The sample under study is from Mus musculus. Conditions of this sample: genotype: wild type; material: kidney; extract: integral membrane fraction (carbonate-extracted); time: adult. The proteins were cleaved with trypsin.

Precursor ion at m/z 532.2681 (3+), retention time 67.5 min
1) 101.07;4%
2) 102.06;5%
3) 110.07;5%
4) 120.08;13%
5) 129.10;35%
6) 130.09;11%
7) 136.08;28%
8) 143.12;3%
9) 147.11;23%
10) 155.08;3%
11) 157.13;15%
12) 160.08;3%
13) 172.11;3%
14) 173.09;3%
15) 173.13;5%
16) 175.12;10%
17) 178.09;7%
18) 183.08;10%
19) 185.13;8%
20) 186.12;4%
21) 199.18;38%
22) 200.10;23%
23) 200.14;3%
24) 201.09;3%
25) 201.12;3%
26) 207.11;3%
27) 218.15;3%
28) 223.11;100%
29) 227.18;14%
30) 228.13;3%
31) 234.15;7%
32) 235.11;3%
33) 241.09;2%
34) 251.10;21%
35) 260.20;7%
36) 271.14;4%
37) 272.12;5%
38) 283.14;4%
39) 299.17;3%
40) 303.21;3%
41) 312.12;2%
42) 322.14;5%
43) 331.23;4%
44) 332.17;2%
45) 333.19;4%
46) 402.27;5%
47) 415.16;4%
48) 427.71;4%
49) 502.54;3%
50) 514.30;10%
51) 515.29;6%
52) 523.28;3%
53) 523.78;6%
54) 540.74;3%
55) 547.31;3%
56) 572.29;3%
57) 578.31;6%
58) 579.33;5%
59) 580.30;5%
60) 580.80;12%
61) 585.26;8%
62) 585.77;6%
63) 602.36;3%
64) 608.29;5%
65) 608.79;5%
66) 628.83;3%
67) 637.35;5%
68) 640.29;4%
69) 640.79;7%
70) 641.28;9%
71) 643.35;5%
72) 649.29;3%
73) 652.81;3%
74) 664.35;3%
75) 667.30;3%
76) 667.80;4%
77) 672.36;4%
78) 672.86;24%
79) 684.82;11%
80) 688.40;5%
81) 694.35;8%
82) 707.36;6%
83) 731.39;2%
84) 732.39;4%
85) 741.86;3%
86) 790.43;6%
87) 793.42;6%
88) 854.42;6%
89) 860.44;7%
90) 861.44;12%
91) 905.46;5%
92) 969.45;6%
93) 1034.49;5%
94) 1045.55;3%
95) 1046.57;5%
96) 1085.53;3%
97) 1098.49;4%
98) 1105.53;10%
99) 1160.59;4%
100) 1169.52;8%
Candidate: LLAQAEDFEQM[Oxidation]KR [99%]
Chemical formula: C68H111N19O23S
Precursor mass error: +0.2 ppm
Matched intensity: 25%
Bonds covered: 10 of 12
Precursor neutral mass: 1593.782 Da
Stretches of unproven order: Q10-M11
Fragment ions: 175.12 -> y1+ +R; 303.21 -> y2+ +K; 578.31 -> y4+ +QM[Oxidation]; 707.36 -> y5+ +E; 854.42 -> y6+ +F; 427.71 -> y6++; 969.45 -> y7+ +D; 1098.49 -> y8+ +E; 1169.52 -> y9+ +A; 585.26 -> y9++; 649.29 -> y10++ +Q; 684.82 -> y11++ +A; 227.18 -> b2+ +LL; 643.35 -> y5-CH4SO+; 790.43 -> y6-CH4SO+; 905.46 -> y7-CH4SO+; 1034.49 -> y8-CH4SO+; 540.74 -> y8-H2O++; 1105.53 -> y9-CH4SO+; 640.29 -> y10-H2O++; 640.79 -> y10-NH3++; 199.18 -> a2+; 101.07 -> Q immonium; 102.06 -> E immonium; 120.08 -> F immonium